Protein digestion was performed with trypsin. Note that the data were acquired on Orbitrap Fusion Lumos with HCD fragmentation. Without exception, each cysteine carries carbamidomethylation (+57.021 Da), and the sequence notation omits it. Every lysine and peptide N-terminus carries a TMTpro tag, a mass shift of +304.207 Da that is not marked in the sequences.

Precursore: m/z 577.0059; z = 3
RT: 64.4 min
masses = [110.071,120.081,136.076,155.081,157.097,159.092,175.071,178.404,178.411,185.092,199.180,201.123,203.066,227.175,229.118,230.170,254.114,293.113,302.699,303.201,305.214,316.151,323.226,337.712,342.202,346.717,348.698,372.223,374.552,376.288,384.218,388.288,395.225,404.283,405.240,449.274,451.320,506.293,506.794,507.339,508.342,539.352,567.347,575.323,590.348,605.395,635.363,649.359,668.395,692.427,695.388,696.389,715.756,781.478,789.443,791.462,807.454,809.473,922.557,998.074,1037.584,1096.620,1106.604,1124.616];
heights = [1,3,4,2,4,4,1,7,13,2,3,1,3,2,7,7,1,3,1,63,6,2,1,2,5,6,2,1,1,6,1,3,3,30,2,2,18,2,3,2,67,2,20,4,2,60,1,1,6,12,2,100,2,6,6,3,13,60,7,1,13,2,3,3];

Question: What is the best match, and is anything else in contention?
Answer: VYELLDSPGK - 99%

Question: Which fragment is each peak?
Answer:
immonium Y: 136.076
int PG: 155.081
int SP-CO: 157.097
int DS-CO: 175.071
int SP: 185.092
int LL-CO: 199.180
int LD-CO: 201.123
int DS: 203.066
int LL: 227.175
int LD: 229.118
int YE: 293.113
y3^2+: 303.201
tag ion: 305.214
int LDS: 316.151
y4-H2O^2+: 337.712
int LLD: 342.202
y4^2+: 346.717
a1: 376.288
y5-H2O^2+: 395.225
b1: 404.283
y1: 451.320
y2: 508.342
a2: 539.352
b2: 567.347
y3: 605.395
a3: 668.395
y4: 692.427
b3: 696.389
a4: 781.478
y5-H2O: 789.443
b4-H2O: 791.462
y5: 807.454
b4: 809.473
b5: 922.557
b6: 1037.584
a7: 1096.620
b7-H2O: 1106.604
b7: 1124.616

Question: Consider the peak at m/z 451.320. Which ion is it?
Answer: At m/z 451.320: y1, corresponding to the last residue (K), charge 1+.

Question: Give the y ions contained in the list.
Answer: y1, y2, y3, y4 and y5.

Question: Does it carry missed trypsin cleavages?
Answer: There are none.

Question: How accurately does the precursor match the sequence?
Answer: The m/z should be 577.0058 in theory, so the error is +0.2 ppm.